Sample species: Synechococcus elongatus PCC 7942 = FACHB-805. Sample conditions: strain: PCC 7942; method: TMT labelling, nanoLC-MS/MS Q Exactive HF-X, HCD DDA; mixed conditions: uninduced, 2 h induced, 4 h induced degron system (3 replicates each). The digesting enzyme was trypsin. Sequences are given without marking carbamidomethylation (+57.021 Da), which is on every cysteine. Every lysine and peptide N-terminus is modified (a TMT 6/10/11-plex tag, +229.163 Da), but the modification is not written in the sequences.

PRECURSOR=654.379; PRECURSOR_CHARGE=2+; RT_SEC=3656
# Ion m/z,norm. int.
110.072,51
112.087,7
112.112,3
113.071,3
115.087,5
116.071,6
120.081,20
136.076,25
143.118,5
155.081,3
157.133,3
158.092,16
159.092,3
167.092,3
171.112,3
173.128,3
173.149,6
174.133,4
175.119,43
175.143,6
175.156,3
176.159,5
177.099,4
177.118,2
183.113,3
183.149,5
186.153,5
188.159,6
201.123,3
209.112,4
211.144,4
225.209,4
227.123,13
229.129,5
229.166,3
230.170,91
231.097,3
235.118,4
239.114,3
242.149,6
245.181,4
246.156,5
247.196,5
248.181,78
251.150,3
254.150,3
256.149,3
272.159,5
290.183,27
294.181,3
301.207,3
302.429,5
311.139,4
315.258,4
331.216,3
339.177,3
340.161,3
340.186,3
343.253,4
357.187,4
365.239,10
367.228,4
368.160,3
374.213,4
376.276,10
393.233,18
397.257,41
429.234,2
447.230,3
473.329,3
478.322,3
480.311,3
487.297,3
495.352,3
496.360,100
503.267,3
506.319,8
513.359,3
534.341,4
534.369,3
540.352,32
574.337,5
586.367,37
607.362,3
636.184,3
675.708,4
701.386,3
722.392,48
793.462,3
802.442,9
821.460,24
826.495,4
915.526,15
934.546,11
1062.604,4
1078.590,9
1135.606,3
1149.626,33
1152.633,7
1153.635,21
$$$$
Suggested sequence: YITDVLQAR (prob. 99%)
Modified residues: only the fixed ones
Elemental formula: C56[13C]4H99N14[15N]O17
Calculated mass: 1306.7448 Da
Intensity explained: 37%
Bonds covered: 8 of 8
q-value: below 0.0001
Residues whose order the peaks leave open: none
Peak assignments: [(112.087, "R-NH3 immonium"), (136.076, "Y immonium"), (158.092, "y1-NH3"), (175.119, "y1"), (229.129, "y2-NH3"), (230.170, "tag ion"), (246.156, "y2"), (357.187, "y3-NH3"), (365.239, "a1"), (374.213, "y3"), (393.233, "b1"), (429.234, "int. ITDV"), (478.322, "a2"), (487.297, "y4"), (506.319, "b2"), (586.367, "y5"), (607.362, "b3"), (701.386, "y6"), (722.392, "b4"), (793.462, "a5"), (802.442, "y7"), (821.460, "b5"), (915.526, "y8"), (934.546, "b6"), (1062.604, "b7")]